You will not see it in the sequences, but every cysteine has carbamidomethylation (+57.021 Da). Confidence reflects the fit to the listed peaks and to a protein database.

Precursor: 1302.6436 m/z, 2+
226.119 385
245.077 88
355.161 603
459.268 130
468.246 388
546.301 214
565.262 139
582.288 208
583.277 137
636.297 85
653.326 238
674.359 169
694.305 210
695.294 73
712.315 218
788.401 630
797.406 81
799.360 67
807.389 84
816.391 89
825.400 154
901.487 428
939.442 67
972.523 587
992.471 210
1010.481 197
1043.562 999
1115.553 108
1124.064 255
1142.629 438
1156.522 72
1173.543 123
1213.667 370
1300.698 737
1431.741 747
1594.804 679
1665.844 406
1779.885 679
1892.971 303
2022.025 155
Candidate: EDLPQELNAYMSAVAALNQSGNLR [99%]
PTMs: none
Theoretical neutral mass: 2603.2650 Da
Mass error: +2.9 ppm
Backbone bonds with an ion: 18 of 23
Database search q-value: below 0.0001
Organism: Photorhabdus laumondii
Marked peaks: {"226.119": "int. PQ", "245.077": "b2", "355.161": "int. PQE", "459.268": "y4", "468.246": "int. LPQE", "546.301": "y5", "565.262": "b5-18", "582.288": "int. PQELN", "583.277": "b5", "653.326": "int. PQELNA", "674.359": "y6", "694.305": "b6-18", "695.294": "b6-17", "712.315": "b6", "788.401": "y7", "797.406": "a7", "807.389": "b7-18", "825.400": "b7", "901.487": "y8", "939.442": "b8", "972.523": "y9", "992.471": "b9-18", "1010.481": "b9", "1043.562": "y10", "1115.553": "y21-17^2", "1124.064": "y21^2", "1142.629": "y11", "1156.522": "b10-17", "1173.543": "b10", "1213.667": "y12", "1300.698": "y13", "1431.741": "y14", "1594.804": "y15", "1665.844": "y16", "1779.885": "y17", "1892.971": "y18", "2022.025": "y19"}

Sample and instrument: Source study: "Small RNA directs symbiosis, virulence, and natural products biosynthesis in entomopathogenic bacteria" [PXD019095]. Species sampled: Photorhabdus laumondii. Proteolysis was carried out with trypsin. Spectrometer: Q Exactive.